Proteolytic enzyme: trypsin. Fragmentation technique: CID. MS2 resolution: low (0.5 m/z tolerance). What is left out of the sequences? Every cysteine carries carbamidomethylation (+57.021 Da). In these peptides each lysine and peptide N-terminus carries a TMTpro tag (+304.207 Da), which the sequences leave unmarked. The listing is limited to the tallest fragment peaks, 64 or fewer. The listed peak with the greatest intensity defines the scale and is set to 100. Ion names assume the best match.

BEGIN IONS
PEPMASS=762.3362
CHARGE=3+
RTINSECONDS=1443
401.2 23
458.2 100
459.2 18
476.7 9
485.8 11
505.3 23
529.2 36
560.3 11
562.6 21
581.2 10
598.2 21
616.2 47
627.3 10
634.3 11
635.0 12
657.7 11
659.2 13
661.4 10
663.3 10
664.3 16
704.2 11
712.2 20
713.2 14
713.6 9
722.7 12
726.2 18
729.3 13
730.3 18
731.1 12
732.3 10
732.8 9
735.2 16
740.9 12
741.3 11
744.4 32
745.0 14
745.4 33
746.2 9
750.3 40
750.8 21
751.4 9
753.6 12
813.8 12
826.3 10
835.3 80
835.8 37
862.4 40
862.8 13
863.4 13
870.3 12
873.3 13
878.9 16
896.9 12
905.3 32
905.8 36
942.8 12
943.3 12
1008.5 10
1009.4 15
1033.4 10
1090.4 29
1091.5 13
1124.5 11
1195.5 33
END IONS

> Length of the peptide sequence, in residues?
18 residues long.

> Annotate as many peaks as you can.
ion	m/z
y3	401.2
y4	458.2
y5	529.2
y6	616.2
y7	745.4
y8	873.3
y9	1033.4
y10	1090.4
y11++	581.2
y13++	712.2
b2	505.3
b3	634.3
b5	862.4
b6	1009.4
b7	1124.5
b8	1195.5
b12++	835.3
b13++	878.9
b15++	943.3
b14-H2O++	905.3
y6-H2O or b8++	598.2
y4 isotope	459.2
y10 isotope	1091.5

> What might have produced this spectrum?
1. EAEEVM[Oxidation]DAGCQESAGPER | 0.99

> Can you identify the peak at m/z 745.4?
The signal at m/z 745.4 corresponds to y7, namely the last 7 residues (ESAGPER), charge 1+.